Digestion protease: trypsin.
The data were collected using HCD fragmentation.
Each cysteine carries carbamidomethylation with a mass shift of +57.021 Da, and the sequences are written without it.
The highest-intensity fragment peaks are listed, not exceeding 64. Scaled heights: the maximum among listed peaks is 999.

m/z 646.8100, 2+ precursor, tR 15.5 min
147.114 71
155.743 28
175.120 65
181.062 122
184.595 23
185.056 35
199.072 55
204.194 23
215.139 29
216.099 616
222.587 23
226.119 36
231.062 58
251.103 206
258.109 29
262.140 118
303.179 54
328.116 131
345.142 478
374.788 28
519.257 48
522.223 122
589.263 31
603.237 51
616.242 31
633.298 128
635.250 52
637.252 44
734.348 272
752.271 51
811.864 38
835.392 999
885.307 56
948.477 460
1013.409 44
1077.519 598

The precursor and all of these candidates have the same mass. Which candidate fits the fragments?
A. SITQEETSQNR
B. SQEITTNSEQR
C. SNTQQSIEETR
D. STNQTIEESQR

Answer: B

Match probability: 0.99
Annotation:
- 175.12: y1+
- 199.07: b2-NH3+
- 215.14: internal-IT
- 216.10: b2+
- 258.11: internal-QE
- 303.18: y2+
- 328.12: b3-NH3+
- 345.14: b3+
- 519.26: y4+
- 633.30: y5+
- 734.35: y6+
- 835.39: y7+
- 948.48: y8+
- 1077.52: y9+